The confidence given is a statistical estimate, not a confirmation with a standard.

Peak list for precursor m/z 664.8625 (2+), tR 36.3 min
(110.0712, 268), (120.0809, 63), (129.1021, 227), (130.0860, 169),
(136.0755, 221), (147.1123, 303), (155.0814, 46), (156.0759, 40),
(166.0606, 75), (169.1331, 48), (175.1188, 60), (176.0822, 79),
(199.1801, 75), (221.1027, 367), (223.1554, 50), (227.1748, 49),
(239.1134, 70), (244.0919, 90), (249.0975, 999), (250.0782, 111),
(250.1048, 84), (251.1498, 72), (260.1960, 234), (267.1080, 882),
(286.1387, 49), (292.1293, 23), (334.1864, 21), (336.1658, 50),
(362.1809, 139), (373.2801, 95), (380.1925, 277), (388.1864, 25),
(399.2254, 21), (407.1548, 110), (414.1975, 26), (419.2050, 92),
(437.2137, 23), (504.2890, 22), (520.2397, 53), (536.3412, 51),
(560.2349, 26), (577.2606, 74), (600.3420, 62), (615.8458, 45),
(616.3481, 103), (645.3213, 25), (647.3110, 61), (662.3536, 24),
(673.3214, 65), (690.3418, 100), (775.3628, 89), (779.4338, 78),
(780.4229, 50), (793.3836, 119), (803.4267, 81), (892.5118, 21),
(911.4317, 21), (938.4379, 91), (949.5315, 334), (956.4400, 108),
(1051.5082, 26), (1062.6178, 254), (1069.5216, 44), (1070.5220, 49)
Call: EHLGLDQYIIK
ID confidence: 99%
Elemental formula: C61H97N15O18
Theoretical neutral mass: 1327.7136 Da
Share of listed intensity explained: 77%
From protein: Calcium uptake protein 1, mitochondrial (MICU1, Q9BPX6)
Protein positions: 164-174
Species: Homo sapiens
Neutral mass: 1327.710 Da
Marked peaks: 110.0712 (imm(H)); 129.1021 (y1-H2O); 130.0860 (y1-NH3); 136.0755 (imm(Y)); 147.1123 (y1); 199.1801 (int(II-CO)); 223.1554 (int(HL-CO)); 227.1748 (int(II)); 239.1134 (a2); 244.0919 (int(DQ)); 249.0975 (b2-H2O); 251.1498 (int(HL)); 260.1960 (y2); 267.1080 (b2); 286.1387 (int(GLD)); 292.1293 (int(QY)); 362.1809 (b3-H2O); 373.2801 (y3); 380.1925 (b3); 388.1864 (b7-H2O++); 399.2254 (int(LGLD)); 407.1548 (int(DQY)); 414.1975 (int(GLDQ)); 419.2050 (b4-H2O); 437.2137 (b4); 520.2397 (int(LDQY)); 536.3412 (y4); 600.3420 (y10++); 647.3110 (b6-H2O); 779.4338 (y6); 793.3836 (b7); 892.5118 (y7); 938.4379 (b8-H2O); 949.5315 (y8); 956.4400 (b8); 1062.6178 (y9); 1069.5216 (b9); 1070.5220 (b9 isotope)

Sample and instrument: Taxonomy: Homo sapiens. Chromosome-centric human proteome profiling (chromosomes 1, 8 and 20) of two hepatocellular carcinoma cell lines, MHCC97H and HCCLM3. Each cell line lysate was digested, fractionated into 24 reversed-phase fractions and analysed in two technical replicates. Experimental condition: run type: fraction series; strain: MHCC97H; material: cells; health: hepatocellular carcinoma; method: Q Exactive, data-dependent LC-MS/MS. Fragmentation | HCD.